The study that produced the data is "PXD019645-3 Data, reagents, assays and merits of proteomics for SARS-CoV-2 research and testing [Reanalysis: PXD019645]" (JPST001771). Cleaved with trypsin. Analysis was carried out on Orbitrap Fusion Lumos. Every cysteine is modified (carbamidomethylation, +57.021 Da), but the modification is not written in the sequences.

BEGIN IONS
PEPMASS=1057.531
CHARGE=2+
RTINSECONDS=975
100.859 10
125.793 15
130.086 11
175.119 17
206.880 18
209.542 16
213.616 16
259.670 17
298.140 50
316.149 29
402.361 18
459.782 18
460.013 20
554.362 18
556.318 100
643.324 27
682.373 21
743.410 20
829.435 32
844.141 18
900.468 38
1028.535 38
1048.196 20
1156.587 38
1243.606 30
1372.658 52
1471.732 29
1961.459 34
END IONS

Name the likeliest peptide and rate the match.
1. DSLLDVVESQGAASWPGAGVR | firm, 99%

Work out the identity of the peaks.
m/z 175.12: y1
m/z 556.32: y6
m/z 829.44: y8
m/z 900.47: y9
m/z 1028.54: y11
m/z 1156.59: y12
m/z 1243.61: y13
m/z 1471.73: y15
m/z 316.15: b3
m/z 643.32: b6
m/z 1372.66: b14
m/z 298.14: b3-H2O

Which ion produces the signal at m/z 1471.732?
m/z: 1471.732 | Ion: y15 | Description: the last 15 residues (VESQGAASWPGAGVR), charge 1+

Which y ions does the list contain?
y1, y6, y8, y9, y11, y12, y13 and y15.

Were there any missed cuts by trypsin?
Zero missed sites.

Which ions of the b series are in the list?
b3, b6 and b14.